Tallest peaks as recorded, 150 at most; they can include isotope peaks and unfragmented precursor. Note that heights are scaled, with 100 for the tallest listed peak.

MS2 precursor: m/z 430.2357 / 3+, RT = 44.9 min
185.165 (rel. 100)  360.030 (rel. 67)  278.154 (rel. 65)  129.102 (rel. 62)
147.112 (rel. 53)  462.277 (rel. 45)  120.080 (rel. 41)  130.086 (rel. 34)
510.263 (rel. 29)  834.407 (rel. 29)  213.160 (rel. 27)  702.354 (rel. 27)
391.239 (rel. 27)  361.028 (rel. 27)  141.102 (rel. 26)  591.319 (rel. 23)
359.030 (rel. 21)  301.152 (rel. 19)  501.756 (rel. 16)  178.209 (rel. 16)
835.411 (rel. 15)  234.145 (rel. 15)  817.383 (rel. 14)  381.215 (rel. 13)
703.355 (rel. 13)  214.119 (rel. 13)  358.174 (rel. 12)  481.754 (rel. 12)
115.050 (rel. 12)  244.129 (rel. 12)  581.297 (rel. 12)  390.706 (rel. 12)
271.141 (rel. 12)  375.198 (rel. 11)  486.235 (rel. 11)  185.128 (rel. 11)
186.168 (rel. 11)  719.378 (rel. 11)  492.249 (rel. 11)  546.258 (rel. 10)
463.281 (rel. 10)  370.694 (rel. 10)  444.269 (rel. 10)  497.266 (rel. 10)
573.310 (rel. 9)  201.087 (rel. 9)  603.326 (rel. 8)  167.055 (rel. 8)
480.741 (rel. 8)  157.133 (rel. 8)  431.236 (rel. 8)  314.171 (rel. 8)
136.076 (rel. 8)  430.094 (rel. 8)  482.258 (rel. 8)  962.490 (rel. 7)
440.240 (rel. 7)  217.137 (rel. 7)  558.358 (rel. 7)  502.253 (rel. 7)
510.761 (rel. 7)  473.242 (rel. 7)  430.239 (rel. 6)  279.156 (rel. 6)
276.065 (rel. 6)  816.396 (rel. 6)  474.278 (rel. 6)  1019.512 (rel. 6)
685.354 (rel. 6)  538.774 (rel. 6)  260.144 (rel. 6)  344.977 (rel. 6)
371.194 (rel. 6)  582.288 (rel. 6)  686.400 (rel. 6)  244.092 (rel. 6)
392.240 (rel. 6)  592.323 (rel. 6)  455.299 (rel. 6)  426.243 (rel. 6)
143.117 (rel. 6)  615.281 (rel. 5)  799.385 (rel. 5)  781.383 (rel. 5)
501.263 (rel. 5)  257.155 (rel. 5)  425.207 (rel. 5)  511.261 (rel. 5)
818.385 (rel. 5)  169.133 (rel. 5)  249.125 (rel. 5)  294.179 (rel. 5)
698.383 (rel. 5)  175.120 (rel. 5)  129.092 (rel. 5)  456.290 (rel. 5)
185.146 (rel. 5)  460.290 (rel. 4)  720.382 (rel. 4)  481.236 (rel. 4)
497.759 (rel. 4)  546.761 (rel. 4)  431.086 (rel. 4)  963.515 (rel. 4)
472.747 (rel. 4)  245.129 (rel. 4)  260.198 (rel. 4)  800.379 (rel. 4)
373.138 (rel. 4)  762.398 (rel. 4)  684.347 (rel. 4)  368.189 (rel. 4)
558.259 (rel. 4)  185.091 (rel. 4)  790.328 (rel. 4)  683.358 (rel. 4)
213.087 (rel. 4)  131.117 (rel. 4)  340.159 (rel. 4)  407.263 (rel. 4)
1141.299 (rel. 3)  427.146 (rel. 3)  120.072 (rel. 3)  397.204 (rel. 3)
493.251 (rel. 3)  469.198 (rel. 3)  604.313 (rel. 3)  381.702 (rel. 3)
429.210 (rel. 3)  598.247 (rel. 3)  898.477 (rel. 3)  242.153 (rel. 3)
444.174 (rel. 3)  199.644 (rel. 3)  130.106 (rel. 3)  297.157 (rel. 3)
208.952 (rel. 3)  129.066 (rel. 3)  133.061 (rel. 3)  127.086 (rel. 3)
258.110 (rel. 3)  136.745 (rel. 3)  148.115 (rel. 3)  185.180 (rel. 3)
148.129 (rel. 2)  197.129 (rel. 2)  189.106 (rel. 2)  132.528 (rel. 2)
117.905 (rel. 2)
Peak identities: 147.112 y1 +K, 278.154 y2 +M, 391.239 y3 +L, 462.277 y4 +A, 591.319 y5 +E, 719.378 y6 +Q, 834.407 y7 +D, 538.774 y8++ +K(gg), 213.160 b2 +LV, 455.299 b3 +K(gg), 698.383 b5 +DQ, 898.477 b7 +EA, 129.102 y1-H2O, 130.086 y1-NH3, 260.144 y2-H2O, 444.269 y4-H2O, 573.310 y5-H2O, 702.354 y6-NH3, 816.396 y7-H2O, 817.383 y7-NH3, 497.266 b8-H2O++, 497.759 b8-NH3++, 185.165 a2, 430.239 precursor+++, 314.171 internal EAL, 373.138 internal DQE, 444.174 internal DQEA, 486.235 internal K(gg)DQ, 130.106 y1-H2O iso1, 148.115 y1 iso1, 186.168 a2 iso1, 279.156 y2 iso1, 392.240 y3 iso1, 463.281 y4 iso1, 592.323 y5 iso1, 703.355 y6-NH3 iso1, 720.382 y6 iso1, 818.385 y7-NH3 iso1, 835.411 y7 iso1
Likeliest peptide: LVK(gg)DQEALMK (0.99)
Formula: C55H97N15O18S
Mass error: -0.3 ppm
Share of listed intensity explained: 45%
From protein: Myb-binding protein 1A (MYBBP1A, Q9BQG0)
Position in protein: 149-158

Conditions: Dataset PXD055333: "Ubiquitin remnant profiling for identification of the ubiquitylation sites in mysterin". The specimen is from Homo sapiens. Conditions of this sample: strain: HEK293T; material: cells; genotype: mysterin RING finger mutant (H4014N) overexpression; extract: K-ε-GG ubiquitin remnant peptide enrichment. Digestion enzyme: trypsin. Precursors were fragmented using HCD; instrument: Orbitrap Fusion Lumos.